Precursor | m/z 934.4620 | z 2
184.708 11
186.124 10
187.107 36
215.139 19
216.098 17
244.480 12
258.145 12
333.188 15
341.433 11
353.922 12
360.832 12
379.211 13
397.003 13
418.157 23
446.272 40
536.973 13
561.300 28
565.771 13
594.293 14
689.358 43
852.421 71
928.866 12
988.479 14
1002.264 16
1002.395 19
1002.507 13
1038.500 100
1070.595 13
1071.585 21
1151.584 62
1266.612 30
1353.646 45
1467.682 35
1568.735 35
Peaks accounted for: {"y8": 1038.500, "y7": 852.421, "y9": 1151.584, "y11": 1353.646, "y6": 689.358, "y4": 446.272, "b2": 187.107, "y12": 1467.682, "y13": 1568.735, "y10": 1266.612, "y5": 561.300, "int(TNSD)": 418.157, "int(LT)": 215.139, "int(TN)": 216.098, "y3": 333.188}
Call: SVLTNSDIWYQDITGR
Estimated confidence: confident, 99%
Close rivals: none in contention
PTMs: none | Calculated monoisotopic mass: 1866.9112 Da | Precursor mass error: -0.9 ppm | Matched intensity: 70% | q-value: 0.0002 | Source protein: Uncharacterized protein (CT1804, Q8KBI3) | Residues: 233-248 | Taxon: Chlorobaculum tepidum | Measured neutral mass: 1866.909 Da | Stretches of unproven order: S1-V2, T14-R16

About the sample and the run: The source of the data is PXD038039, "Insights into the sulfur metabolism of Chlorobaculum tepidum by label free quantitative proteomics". Origin (species): Chlorobaculum tepidum TLS. Recorded for this sample: material: whole cell lysate; time: 20 hours post incubation. The protease used was trypsin. Fragmented by HCD.